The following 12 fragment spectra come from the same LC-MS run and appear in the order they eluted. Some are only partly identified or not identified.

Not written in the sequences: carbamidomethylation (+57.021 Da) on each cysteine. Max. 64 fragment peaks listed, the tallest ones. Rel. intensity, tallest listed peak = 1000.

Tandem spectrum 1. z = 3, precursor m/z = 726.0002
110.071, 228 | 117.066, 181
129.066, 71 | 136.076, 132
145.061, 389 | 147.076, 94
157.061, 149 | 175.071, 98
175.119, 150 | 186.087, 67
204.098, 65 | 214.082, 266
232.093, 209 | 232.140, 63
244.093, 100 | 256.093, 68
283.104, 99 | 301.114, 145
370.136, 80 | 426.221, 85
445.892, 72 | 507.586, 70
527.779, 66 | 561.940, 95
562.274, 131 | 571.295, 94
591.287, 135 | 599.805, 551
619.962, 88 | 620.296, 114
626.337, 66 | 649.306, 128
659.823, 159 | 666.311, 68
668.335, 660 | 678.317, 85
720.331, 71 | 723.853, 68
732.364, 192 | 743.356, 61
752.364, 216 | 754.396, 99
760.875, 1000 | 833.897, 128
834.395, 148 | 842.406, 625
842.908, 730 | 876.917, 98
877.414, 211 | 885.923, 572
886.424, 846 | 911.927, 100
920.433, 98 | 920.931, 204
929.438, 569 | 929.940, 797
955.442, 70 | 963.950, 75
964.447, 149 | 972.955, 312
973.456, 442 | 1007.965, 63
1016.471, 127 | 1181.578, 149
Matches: {"SGSSSSYGQHGSGSRQSLGHGR": "99%"}
Mods: none; Error: -0.6 ppm; Organism: Homo sapiens; Termini: one end was not made by the enzyme
Peaks accounted for:
m/z 175.119: y1
m/z 232.140: y2
m/z 426.221: y4
m/z 626.337: y6
m/z 754.396: y7
m/z 527.779: y10(2+)
m/z 571.295: y11(2+)
m/z 599.805: y12(2+)
m/z 668.335: y13(2+)
m/z 732.364: y14(2+)
m/z 760.875: y15(2+)
m/z 842.406: y16(2+)
m/z 885.923: y17(2+)
m/z 929.438: y18(2+)
m/z 972.955: y19(2+)
m/z 1016.471: y20(2+)
m/z 145.061: b2
m/z 232.093: b3
m/z 1181.578: y12-NH3
m/z 591.287: y12-NH3(2+)
m/z 659.823: y13-NH3(2+)
m/z 723.853: y14-NH3(2+)
m/z 752.364: y15-NH3(2+)
m/z 833.897: y16-NH3(2+)
m/z 876.917: y17-H2O(2+)
m/z 877.414: y17-NH3(2+)
m/z 920.433: y18-H2O(2+)
m/z 920.931: y18-NH3(2+)
m/z 963.950: y19-H2O(2+)
m/z 964.447: y19-NH3(2+)
m/z 1007.965: y20-NH3(2+)
m/z 214.082: b3-H2O
m/z 301.114: b4-H2O
m/z 117.066: a2
m/z 204.098: a3
m/z 720.331: precursor-NH3(3+)
m/z 147.076: int. SS-CO
m/z 157.061: int. SS-H2O
m/z 175.071: int. SS
m/z 186.087: int. GQ
m/z 110.071: immonium H
m/z 136.076: immonium Y
m/z 834.395: y16-NH3(2+) M+1
m/z 842.908: y16(2+) M+1
m/z 886.424: y17(2+) M+1
m/z 929.940: y18(2+) M+1
m/z 973.456: y19(2+) M+1

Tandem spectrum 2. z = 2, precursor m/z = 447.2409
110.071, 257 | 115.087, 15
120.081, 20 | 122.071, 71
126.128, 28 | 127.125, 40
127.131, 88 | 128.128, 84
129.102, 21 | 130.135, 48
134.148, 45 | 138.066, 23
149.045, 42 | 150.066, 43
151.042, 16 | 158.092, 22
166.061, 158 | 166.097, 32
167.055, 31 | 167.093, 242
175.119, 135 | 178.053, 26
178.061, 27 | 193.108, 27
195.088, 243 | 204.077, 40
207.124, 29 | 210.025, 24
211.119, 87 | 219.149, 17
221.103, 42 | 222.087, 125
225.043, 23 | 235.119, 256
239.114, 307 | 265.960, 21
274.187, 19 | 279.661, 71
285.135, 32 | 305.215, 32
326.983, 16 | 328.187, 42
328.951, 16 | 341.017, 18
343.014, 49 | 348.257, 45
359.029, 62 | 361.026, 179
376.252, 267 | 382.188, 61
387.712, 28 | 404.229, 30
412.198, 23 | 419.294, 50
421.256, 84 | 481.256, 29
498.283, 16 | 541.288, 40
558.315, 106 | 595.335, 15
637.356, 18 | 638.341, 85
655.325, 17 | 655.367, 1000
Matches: {"THPHFVR": "99%"}
Mods: none; Error: +0.5 ppm; Termini: one end was not made by the enzyme
Peaks accounted for:
m/z 175.119: y1
m/z 274.187: y2
m/z 421.256: y3
m/z 558.315: y4
m/z 279.661: y4(2+)
m/z 655.367: y5
m/z 328.187: y5(2+)
m/z 239.114: b2
m/z 158.092: y1-NH3
m/z 404.229: y3-NH3
m/z 541.288: y4-NH3
m/z 638.341: y5-NH3
m/z 221.103: b2-H2O
m/z 211.119: a2
m/z 207.124: int. HP-CO
m/z 235.119: int. HP
m/z 285.135: int. HF
m/z 382.188: int. PHF
m/z 481.256: int. PHFV
m/z 110.071: immonium H
m/z 120.081: immonium F

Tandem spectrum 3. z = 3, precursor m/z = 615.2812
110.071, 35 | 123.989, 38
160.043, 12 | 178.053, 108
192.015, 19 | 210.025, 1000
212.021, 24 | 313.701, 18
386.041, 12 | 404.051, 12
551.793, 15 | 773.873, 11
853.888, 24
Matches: {"HCNSQN[+0.9840]GERCVAALAR": "45%", "HCN[+0.9840]SQNGERCVAALAR": "10%"}
The peaks do not settle the modification site.
Peaks accounted for, assuming the first:
m/z 551.793: y10(2+)
m/z 773.873: y14(2+)
m/z 853.888: y15(2+)
m/z 110.071: immonium H

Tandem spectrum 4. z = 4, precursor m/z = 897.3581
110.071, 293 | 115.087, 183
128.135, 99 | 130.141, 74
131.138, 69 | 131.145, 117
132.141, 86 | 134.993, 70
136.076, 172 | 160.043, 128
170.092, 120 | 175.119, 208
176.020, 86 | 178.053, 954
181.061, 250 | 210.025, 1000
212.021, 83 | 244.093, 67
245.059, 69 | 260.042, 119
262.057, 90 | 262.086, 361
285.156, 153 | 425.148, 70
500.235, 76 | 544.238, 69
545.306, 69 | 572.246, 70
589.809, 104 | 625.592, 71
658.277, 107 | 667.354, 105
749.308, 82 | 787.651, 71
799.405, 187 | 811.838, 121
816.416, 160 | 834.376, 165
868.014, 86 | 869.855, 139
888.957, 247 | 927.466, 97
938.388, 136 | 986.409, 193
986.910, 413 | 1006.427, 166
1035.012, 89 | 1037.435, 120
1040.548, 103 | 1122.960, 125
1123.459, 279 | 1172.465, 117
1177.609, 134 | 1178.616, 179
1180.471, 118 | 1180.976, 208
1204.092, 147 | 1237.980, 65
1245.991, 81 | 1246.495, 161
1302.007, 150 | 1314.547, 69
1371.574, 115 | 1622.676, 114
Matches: {"NM[+15.9949]YSGGENVQMN[+0.9840]GDTPHDGGHGGGGHGDCEELQR": "90%"}
Mods: oxidation on M2 and deamidation on N12; Error: +1.9 ppm; Organism: Mus musculus
Peaks accounted for:
m/z 175.119: y1
m/z 545.306: y4
m/z 834.376: y6
m/z 1006.427: y8
m/z 572.246: y9(2+)
m/z 1314.547: y12
m/z 1371.574: y13
m/z 1622.676: y16
m/z 811.838: y16(2+)
m/z 625.592: y18(3+)
m/z 986.409: y19(2+)
m/z 1122.960: y22(2+)
m/z 1180.471: y23(2+)
m/z 1245.991: y24(2+)
m/z 262.086: b2
m/z 425.148: b3
m/z 245.059: b2-NH3
m/z 244.093: int. GGE
m/z 500.235: int. EELQ
m/z 110.071: immonium H
m/z 136.076: immonium Y
m/z 986.910: y19(2+) M+1
m/z 1123.459: y22(2+) M+1
m/z 1180.976: y23(2+) M+1
m/z 1246.495: y24(2+) M+1

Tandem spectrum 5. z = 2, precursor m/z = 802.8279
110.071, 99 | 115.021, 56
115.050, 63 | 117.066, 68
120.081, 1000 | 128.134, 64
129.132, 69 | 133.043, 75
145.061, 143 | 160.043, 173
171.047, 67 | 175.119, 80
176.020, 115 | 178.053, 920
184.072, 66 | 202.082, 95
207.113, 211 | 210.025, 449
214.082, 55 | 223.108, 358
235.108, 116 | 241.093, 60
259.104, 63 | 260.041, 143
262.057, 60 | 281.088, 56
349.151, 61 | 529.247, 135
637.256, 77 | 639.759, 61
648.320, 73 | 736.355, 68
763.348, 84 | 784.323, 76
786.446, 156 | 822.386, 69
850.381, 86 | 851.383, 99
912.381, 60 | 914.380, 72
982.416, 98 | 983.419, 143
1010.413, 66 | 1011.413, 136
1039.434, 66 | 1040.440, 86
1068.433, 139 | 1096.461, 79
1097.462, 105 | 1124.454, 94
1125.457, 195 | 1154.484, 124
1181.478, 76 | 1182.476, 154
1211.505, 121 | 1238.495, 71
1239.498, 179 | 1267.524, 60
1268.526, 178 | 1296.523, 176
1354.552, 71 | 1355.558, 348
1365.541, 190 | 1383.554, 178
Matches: {"SGGGGGRFSSCGGGGGSFG": "99%"}
Mods: only the fixed ones; Error: -1.3 ppm; Organism: Homo sapiens; Termini: one end was not made by the enzyme
Peaks accounted for:
m/z 223.108: y2
m/z 145.061: b2
m/z 202.082: b3
m/z 259.104: b4
m/z 529.247: b7
m/z 763.348: b9
m/z 850.381: b10
m/z 1010.413: b11
m/z 1124.454: b13
m/z 1181.478: b14
m/z 1238.495: b15
m/z 349.151: y4-H2O
m/z 184.072: b3-H2O
m/z 241.093: b4-H2O
m/z 117.066: a2
m/z 822.386: a10
m/z 982.416: a11
m/z 1096.461: a13
m/z 120.081: immonium F
m/z 133.043: immonium C(cam)
m/z 1097.462: a13 M+1

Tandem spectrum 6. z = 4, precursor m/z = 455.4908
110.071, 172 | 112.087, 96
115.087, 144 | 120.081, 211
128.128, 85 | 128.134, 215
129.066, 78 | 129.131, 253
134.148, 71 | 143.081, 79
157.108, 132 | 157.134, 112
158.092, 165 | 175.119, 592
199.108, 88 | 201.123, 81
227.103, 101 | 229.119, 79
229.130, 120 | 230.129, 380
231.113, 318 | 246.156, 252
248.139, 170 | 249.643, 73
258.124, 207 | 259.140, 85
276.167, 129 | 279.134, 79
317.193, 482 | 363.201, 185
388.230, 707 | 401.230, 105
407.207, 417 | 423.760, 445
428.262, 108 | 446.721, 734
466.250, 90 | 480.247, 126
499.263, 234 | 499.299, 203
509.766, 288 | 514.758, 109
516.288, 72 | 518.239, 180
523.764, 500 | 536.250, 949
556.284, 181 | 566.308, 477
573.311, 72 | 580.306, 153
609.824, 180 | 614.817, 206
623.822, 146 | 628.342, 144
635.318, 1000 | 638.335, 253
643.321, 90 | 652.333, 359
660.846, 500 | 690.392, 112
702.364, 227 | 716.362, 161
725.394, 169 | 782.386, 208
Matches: {"RPFLCRESLSGQAAAR": "99%"}
Mods: only the fixed ones; Error: +1.2 ppm; Organism: Mus musculus
Peaks accounted for:
m/z 175.119: y1
m/z 246.156: y2
m/z 317.193: y3
m/z 388.230: y4
m/z 516.288: y5
m/z 573.311: y6
m/z 401.230: b3
m/z 480.247: b7(2+)
m/z 523.764: b8(2+)
m/z 580.306: b9(2+)
m/z 623.822: b10(2+)
m/z 652.333: b11(2+)
m/z 716.362: b12(2+)
m/z 157.108: y1-H2O
m/z 158.092: y1-NH3
m/z 229.130: y2-NH3
m/z 499.263: y5-NH3
m/z 556.284: y6-NH3
m/z 643.321: y7-NH3
m/z 514.758: b8-H2O(2+)
m/z 614.817: b10-H2O(2+)
m/z 518.239: int. PFLC
m/z 112.087: immonium R-NH3
m/z 120.081: immonium F

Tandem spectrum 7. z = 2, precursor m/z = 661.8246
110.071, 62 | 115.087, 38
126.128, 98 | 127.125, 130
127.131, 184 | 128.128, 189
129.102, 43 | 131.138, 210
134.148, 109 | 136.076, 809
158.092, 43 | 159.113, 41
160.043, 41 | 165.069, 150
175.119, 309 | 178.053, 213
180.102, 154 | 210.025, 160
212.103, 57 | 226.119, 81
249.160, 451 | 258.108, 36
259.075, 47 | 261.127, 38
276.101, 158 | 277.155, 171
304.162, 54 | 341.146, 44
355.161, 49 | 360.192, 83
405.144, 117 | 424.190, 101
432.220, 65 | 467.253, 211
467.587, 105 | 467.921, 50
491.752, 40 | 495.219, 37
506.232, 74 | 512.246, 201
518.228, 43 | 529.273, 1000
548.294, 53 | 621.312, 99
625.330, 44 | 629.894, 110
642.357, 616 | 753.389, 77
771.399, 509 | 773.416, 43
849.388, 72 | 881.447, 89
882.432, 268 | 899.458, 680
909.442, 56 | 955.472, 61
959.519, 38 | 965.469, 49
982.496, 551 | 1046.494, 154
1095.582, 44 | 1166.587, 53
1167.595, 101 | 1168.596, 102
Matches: {"YLM[+15.9949]QELPQER": "99%"}
Mods: oxidation on M3; Error: +0.8 ppm; Organism: Mus musculus; Termini: one end was not made by the enzyme
Peaks accounted for:
m/z 175.119: y1
m/z 304.162: y2
m/z 432.220: y3
m/z 529.273: y4
m/z 642.357: y5
m/z 771.399: y6
m/z 899.458: y7
m/z 1046.494: y8
m/z 277.155: b2
m/z 424.190: b3
m/z 158.092: y1-NH3
m/z 512.246: y4-NH3
m/z 625.330: y5-NH3
m/z 753.389: y6-H2O
m/z 881.447: y7-H2O
m/z 882.432: y7-NH3
m/z 982.496: y8-CH4SO
m/z 1095.582: y9-CH4SO
m/z 360.192: b3-CH4SO
m/z 249.160: a2
m/z 226.119: int. PQ
m/z 258.108: int. QE
m/z 261.127: int. LM[+15.9949]
m/z 276.101: int. M[+15.9949]Q
m/z 355.161: int. PQE
m/z 405.144: int. M[+15.9949]QE
m/z 518.228: int. LM[+15.9949]QE
m/z 136.076: immonium Y

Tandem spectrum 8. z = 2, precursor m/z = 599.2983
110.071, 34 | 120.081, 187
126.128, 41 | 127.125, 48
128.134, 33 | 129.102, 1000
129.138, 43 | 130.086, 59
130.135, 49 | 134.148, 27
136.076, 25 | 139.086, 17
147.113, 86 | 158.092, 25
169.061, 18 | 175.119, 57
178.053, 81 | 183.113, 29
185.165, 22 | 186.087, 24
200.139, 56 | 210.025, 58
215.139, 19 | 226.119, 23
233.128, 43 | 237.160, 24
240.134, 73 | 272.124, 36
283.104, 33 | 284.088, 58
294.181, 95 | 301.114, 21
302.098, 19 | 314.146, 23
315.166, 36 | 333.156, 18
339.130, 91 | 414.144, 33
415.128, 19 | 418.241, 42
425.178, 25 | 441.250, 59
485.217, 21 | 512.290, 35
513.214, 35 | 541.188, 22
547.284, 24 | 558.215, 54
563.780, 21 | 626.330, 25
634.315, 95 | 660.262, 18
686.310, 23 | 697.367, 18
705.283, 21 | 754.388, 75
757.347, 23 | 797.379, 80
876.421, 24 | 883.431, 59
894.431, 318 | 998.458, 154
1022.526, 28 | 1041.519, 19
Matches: {"AKDEGANAFFK": "99%"}
Mods: none; Error: -0.5 ppm; Organism: Mus musculus; Termini: one end was not made by the enzyme
Peaks accounted for:
m/z 147.113: y1
m/z 294.181: y2
m/z 441.250: y3
m/z 512.290: y4
m/z 626.330: y5
m/z 697.367: y6
m/z 754.388: y7
m/z 883.431: y8
m/z 998.458: y9
m/z 563.780: y10(2+)
m/z 200.139: b2
m/z 315.166: b3
m/z 686.310: b7
m/z 757.347: b8
m/z 129.102: y1-H2O
m/z 130.086: y1-NH3
m/z 183.113: b2-NH3
m/z 284.088: int. DEG-H2O
m/z 302.098: int. DEG
m/z 314.146: int. GANA
m/z 333.156: int. NAF
m/z 120.081: immonium F

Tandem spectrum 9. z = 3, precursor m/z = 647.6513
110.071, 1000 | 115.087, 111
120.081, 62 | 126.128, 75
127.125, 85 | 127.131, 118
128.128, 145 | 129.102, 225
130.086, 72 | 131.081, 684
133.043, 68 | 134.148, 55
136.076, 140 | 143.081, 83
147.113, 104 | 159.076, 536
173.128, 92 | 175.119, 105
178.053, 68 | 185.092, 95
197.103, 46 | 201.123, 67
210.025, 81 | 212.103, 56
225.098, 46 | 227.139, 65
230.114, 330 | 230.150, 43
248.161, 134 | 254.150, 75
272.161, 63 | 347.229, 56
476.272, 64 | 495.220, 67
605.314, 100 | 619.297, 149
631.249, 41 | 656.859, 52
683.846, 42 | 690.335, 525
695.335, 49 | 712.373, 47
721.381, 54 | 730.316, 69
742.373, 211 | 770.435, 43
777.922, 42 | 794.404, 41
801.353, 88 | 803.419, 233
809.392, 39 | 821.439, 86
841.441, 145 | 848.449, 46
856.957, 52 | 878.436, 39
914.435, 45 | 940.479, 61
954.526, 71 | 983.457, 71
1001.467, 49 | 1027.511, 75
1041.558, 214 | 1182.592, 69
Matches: {"SSHTW[+31.9898]VALSHIAGLCNR": "85%"}
Mods: dioxidation on W5; Error: -0.1 ppm; Organism: Mus musculus
Peaks accounted for:
m/z 175.119: y1
m/z 225.098: y3(2+)
m/z 619.297: y5
m/z 690.335: y6
m/z 803.419: y7
m/z 940.479: y8
m/z 1027.511: y9
m/z 631.249: b5
m/z 730.316: b6
m/z 801.353: b7
m/z 914.435: b8
m/z 1001.467: b9
m/z 983.457: b9-H2O
m/z 254.150: int. ALS-H2O
m/z 272.161: int. ALS
m/z 110.071: immonium H
m/z 133.043: immonium C(cam)

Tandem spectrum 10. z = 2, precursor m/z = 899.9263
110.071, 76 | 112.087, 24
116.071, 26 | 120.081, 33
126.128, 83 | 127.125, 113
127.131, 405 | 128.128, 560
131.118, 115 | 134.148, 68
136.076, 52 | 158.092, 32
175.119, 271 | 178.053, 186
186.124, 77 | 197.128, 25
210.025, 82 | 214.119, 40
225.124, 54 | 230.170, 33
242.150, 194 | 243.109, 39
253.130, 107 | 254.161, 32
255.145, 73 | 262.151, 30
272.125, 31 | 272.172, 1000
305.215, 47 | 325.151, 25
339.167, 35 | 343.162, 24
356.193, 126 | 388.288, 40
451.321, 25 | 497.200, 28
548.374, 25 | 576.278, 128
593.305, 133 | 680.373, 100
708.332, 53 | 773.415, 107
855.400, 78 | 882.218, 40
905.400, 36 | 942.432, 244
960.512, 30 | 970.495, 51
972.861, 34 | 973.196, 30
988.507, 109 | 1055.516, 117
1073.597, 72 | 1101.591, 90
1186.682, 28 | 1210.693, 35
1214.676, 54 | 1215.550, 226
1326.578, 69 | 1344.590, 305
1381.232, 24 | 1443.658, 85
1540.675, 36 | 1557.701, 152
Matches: {"LQNVECLSFDW[+31.9898]ISR": "90%"}
Mods: dioxidation on W11; Error: +1.4 ppm; Organism: Mus musculus
Peaks accounted for:
m/z 175.119: y1
m/z 262.151: y2
m/z 593.305: y4
m/z 708.332: y5
m/z 855.400: y6
m/z 942.432: y7
m/z 1055.516: y8
m/z 1215.550: y9
m/z 1344.590: y10
m/z 1443.658: y11
m/z 1557.701: y12
m/z 242.150: b2
m/z 356.193: b3
m/z 158.092: y1-NH3
m/z 576.278: y4-NH3
m/z 1326.578: y10-H2O
m/z 1540.675: y12-NH3
m/z 225.124: b2-NH3
m/z 339.167: b3-NH3
m/z 325.151: int. NVE-H2O
m/z 343.162: int. NVE
m/z 112.087: immonium R-NH3
m/z 120.081: immonium F

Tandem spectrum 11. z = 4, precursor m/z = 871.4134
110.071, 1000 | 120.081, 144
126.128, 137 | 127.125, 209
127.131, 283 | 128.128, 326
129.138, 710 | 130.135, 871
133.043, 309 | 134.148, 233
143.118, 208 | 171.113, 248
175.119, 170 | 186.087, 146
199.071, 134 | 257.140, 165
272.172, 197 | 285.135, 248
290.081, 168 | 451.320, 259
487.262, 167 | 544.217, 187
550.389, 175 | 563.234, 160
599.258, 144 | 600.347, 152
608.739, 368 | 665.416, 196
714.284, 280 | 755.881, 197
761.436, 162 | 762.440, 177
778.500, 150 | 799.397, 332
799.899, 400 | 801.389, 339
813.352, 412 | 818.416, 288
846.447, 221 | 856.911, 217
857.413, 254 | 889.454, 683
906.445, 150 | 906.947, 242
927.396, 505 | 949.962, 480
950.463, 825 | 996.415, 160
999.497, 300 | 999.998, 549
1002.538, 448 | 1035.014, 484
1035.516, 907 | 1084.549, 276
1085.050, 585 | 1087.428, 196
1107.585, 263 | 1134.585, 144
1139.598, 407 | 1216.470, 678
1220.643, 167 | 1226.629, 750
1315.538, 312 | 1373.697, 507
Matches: {"ANEFHDVNCEVVAVSVDSHFSHLAW[+31.9898]INTPR": "90%"}
Mods: dioxidation on W25; Error: +3.9 ppm; Organism: Mus musculus
Peaks accounted for:
m/z 175.119: y1
m/z 272.172: y2
m/z 487.262: y4
m/z 600.347: y5
m/z 818.416: y6
m/z 889.454: y7
m/z 1002.538: y8
m/z 1139.598: y9
m/z 1226.629: y10
m/z 1373.697: y11
m/z 755.881: y12(2+)
m/z 799.397: y13(2+)
m/z 856.911: y14(2+)
m/z 906.445: y15(2+)
m/z 949.962: y16(2+)
m/z 999.497: y17(2+)
m/z 1035.014: y18(2+)
m/z 1084.549: y19(2+)
m/z 186.087: b2
m/z 599.258: b5
m/z 714.284: b6
m/z 813.352: b7
m/z 927.396: b8
m/z 1087.428: b9
m/z 544.217: b9(2+)
m/z 1216.470: b10
m/z 608.739: b10(2+)
m/z 1315.538: b11
m/z 801.389: y6-NH3
m/z 143.118: int. VA-CO
m/z 171.113: int. VA
m/z 257.140: int. FH-CO
m/z 285.135: int. FH
m/z 290.081: int. CE
m/z 110.071: immonium H
m/z 120.081: immonium F
m/z 133.043: immonium C(cam)
m/z 799.899: y13(2+) M+1
m/z 857.413: y14(2+) M+1
m/z 906.947: y15(2+) M+1
m/z 950.463: y16(2+) M+1
m/z 999.998: y17(2+) M+1
m/z 1035.516: y18(2+) M+1
m/z 1085.050: y19(2+) M+1

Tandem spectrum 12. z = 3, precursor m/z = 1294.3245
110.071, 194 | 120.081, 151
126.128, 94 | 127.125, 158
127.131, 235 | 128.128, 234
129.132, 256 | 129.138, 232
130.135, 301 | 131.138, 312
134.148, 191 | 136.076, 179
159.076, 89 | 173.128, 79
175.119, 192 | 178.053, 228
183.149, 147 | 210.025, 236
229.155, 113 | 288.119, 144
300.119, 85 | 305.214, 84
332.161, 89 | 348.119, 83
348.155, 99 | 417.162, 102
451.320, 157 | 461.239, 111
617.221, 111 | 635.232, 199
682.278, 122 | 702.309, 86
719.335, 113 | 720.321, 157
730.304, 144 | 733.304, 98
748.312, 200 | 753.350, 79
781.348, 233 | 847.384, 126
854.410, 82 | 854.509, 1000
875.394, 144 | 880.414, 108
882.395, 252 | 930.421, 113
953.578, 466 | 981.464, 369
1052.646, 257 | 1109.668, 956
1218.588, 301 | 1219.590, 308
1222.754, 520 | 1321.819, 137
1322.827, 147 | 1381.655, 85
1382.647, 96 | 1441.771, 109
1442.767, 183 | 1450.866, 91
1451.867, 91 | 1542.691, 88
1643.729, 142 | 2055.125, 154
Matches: {"TGEEW[+31.9898]LVTVQDTEAHVPDVYEEVLGVVPITTLGPR": "40%"}
Peaks accounted for:
m/z 175.119: y1
m/z 854.509: y8
m/z 953.578: y9
m/z 1052.646: y10
m/z 1109.668: y11
m/z 1222.754: y12
m/z 1321.819: y13
m/z 1450.866: y14
m/z 159.076: b2
m/z 288.119: b3
m/z 417.162: b4
m/z 635.232: b5
m/z 748.312: b6
m/z 847.384: b7
m/z 617.221: b5-H2O
m/z 730.304: b6-H2O
m/z 930.421: b8-H2O
m/z 720.321: a6
m/z 332.161: int. W[+31.9898]L
m/z 348.119: int. EW[+31.9898]
m/z 733.304: int. PDVYEE
m/z 110.071: immonium H
m/z 136.076: immonium Y
m/z 1322.827: y13 M+1
m/z 1451.867: y14 M+1

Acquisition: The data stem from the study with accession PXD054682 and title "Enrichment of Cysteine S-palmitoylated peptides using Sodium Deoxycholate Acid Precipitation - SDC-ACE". The study's record names Acyrthosiphon pisum and Mus musculus. Sample conditions: material: tissue membrane protein fraction (pooled TMT mix of six tissues); tmt channels: kidney, heart, brain, liver, brown adipose tissue, white adipose tissue (2 replicates each), tissue mixture; extract: SDC-ACE enriched de-palmitoylated peptides; method: TMTpro labelling, high pH RP fractionation, Orbitrap Exploris 480, HCD; fraction: high pH fraction 02. Digestion enzyme: trypsin. The peptide ions were fragmented by HCD.